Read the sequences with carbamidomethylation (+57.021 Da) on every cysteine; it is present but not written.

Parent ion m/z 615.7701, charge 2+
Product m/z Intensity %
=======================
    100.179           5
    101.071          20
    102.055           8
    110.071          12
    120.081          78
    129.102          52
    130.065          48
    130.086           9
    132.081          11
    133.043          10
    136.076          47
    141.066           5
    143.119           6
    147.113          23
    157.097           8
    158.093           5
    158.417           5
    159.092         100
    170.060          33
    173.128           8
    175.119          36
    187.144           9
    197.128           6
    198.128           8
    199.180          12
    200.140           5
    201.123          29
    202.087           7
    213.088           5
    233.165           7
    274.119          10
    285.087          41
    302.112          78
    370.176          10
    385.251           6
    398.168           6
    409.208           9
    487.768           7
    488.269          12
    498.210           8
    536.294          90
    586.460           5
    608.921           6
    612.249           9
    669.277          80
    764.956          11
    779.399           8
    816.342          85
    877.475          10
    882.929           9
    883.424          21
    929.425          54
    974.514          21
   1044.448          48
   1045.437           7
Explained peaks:
| m/z | ion |
|---|---|
| 175.119 | y1 +R |
| 498.210 | y3 +CY |
| 612.249 | y4 +N |
| 669.277 | y5 +G |
| 816.342 | y6 +F |
| 929.425 | y7 +L |
| 1044.448 | y8 +D |
| 302.112 | b2 +WD |
| 158.093 | y1-17 |
| 274.119 | a2 |
| 120.081 | F immonium |
| 133.043 | C(cam) immonium |
| 136.076 | Y immonium |
| 159.092 | W immonium |
Possible identities: {"WDLFGNCYR": "99%"}
Calculated monoisotopic mass: 1229.5288 Da
Precursor mass error: -2.5 ppm
Backbone bonds with an ion: 7 of 8
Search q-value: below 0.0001
Source protein: Cohesin subunit SA-1 (Stag1, Q9D3E6)

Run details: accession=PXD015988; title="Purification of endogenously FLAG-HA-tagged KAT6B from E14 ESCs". Sample origin: Mus musculus. Experimental condition: strain: E14 embryonic stem cells; material: nuclear extract; genotype: endogenous N-terminal FLAG-HA-tagged Kat6b; treatment: FLAG affinity purification, bait KAT6B; extract: anti-FLAG pull-down eluate, in-gel trypsin digest. Digestion of the proteins employed trypsin. Acquisition: HCD on Orbitrap Fusion Lumos.